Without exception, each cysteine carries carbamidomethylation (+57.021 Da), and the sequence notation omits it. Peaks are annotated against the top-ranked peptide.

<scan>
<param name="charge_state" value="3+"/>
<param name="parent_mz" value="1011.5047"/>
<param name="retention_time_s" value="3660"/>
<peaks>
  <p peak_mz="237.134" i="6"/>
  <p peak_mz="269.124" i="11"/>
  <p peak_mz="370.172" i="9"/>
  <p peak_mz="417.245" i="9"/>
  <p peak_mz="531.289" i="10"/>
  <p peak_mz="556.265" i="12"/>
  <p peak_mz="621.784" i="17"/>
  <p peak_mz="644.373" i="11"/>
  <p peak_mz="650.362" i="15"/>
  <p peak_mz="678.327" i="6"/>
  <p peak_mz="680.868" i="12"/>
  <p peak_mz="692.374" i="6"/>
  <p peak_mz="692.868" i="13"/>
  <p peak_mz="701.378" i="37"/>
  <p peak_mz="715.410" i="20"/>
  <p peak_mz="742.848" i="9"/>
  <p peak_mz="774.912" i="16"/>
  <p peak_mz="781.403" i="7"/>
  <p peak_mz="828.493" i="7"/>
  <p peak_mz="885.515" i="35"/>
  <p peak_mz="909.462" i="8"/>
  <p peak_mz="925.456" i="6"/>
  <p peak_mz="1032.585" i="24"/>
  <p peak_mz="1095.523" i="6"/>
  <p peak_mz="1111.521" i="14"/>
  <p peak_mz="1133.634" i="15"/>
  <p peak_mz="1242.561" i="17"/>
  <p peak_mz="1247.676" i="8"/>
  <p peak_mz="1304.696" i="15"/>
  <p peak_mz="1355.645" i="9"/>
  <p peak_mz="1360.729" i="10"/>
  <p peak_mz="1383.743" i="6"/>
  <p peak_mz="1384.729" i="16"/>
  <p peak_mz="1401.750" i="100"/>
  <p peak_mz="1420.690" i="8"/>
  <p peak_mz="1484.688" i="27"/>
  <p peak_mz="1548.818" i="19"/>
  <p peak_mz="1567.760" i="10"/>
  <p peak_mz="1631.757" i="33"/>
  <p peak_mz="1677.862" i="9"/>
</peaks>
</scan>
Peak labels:
* 417.245 = y3 +LER
* 531.289 = y4 +N
* 644.373 = y5 +L
* 715.410 = y6 +A
* 828.493 = y7 +L
* 885.515 = y8 +G
* 1032.585 = y9 +F
* 1133.634 = y10 +T
* 1247.676 = y11 +N
* 1304.696 = y12 +G
* 1401.750 = y13 +P
* 701.378 = y13²⁺
* 1548.818 = y14 +F
* 774.912 = y14²⁺
* 1677.862 = y15 +E
* 237.134 = b2 +VH
* 650.362 = b7
* 781.403 = b8 +M
* 909.462 = b9 +Q
* 1095.523 = b11 +GE
* 1242.561 = b12 +M[Oxidation]
* 621.784 = b12²⁺
* 1355.645 = b13 +L
* 678.327 = b13²⁺
* 1484.688 = b14 +E
* 742.848 = b14²⁺
* 1631.757 = b15 +F
* 1383.743 = y13-H2O
* 1384.729 = y13-NH3
* 692.374 = y13-H2O²⁺
* 692.868 = y13-NH3²⁺
* 1567.760 = b15-CH4SO
* 1420.690 = b27-H2O²⁺
* 269.124 = internal PGN
* 370.172 = internal PGNT
Proposed peptide: VHGLSGVMQGEM[Oxidation]LEFPGNTFGLALNLER, probability 55%; VHGLSGVM[Oxidation]QGEMLEFPGNTFGLALNLER, probability 45%
The site of the modification is ambiguous.
Neutral mass: 3031.492 Da

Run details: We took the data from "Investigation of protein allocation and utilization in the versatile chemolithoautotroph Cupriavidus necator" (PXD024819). Source organism: Cupriavidus necator H16. Digest: trypsin. The spectra come from Q Exactive HF, and fragmentation was by HCD.